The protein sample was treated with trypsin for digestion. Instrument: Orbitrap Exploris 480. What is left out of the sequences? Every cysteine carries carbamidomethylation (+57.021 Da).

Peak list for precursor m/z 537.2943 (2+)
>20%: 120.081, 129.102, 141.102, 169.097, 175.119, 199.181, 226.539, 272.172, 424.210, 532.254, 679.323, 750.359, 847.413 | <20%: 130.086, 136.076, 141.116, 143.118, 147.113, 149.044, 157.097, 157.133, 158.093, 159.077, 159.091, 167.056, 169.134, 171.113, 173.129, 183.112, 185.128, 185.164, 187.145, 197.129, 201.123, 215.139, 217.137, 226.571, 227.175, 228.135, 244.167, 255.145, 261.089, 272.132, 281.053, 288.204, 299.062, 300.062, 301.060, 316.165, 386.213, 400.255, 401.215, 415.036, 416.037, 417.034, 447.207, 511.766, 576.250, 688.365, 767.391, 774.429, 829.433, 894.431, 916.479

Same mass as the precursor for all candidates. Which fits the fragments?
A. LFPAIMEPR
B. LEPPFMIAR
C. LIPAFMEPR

Option C.

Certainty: 0.99
Annotation:
* 175.119 = y1
* 272.172 = y2
* 401.215 = y3
* 532.254 = y4
* 679.323 = y5
* 750.359 = y6
* 847.413 = y7
* 424.210 = y7^2
* 227.175 = b2
* 158.093 = y1-17
* 255.145 = y2-17
* 199.181 = a2
* 141.102 = internal PA-28
* 169.097 = internal PA
* 261.089 = internal ME
* 316.165 = internal PAF
* 447.207 = internal PAFM
* 576.250 = internal PAFME
* 120.081 = immonium F